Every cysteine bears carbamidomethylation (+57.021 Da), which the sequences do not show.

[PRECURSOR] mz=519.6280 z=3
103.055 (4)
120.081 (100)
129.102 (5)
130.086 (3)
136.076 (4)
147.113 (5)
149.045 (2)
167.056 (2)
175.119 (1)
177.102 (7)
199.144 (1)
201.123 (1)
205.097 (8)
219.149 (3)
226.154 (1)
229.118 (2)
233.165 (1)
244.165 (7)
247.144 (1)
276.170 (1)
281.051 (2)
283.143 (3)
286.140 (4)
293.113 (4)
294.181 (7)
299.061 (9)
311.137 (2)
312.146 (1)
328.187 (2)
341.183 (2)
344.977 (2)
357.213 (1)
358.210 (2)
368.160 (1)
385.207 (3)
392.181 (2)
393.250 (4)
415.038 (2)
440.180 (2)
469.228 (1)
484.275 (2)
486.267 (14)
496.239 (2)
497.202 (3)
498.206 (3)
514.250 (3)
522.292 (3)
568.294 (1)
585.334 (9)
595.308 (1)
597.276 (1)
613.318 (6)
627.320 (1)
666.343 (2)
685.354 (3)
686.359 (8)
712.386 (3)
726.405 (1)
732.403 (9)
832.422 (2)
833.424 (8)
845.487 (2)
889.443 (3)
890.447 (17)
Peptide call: VGEVVEVIFVGANPK
Match probability: 0.99
Modifications: none; Chemical formula: C72H117N17O21; Calculated mass: 1555.8610 Da; Precursor mass error: +0.8 ppm; Backbone bonds with an ion: 11 of 14; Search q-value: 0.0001; Measured neutral mass: 1555.862 Da
Ion assignments: {"y1 +K": 147.113, "y2 +P": 244.165, "y3 +N": 358.210, "y5 +GA": 486.267, "y6 +V": 585.334, "y7 +F": 732.403, "y8 +I": 845.487, "b3 +VGE": 286.140, "b4 +V": 385.207, "b5 +V": 484.275, "b6 +E": 613.318, "b7 +V": 712.386, "y1-NH3": 130.086, "y2-H2O": 226.154, "y3-NH3": 341.183, "b6-H2O": 595.308, "a2": 129.102, "a4": 357.213, "VV internal": 199.144, "EV-CO internal": 201.123, "FV-CO internal": 219.149, "EV internal": 229.118, "FV internal": 247.144, "EVV internal": 328.187, "Imm-F": 120.081}
Likely also present: FGFYEVFK, charge 2, m/z 518.76; its peaks: b2 205.097, y2 294.181, y3 393.250, y4 522.292, y5 685.354, y6 832.422, y7 889.443

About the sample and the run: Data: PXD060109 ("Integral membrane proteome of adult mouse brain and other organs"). The sample analysed here came from Mus musculus. Conditions of this sample: genotype: wild type; material: intestine; extract: integral membrane fraction (carbonate-extracted); time: adult. Proteolysis was carried out with trypsin.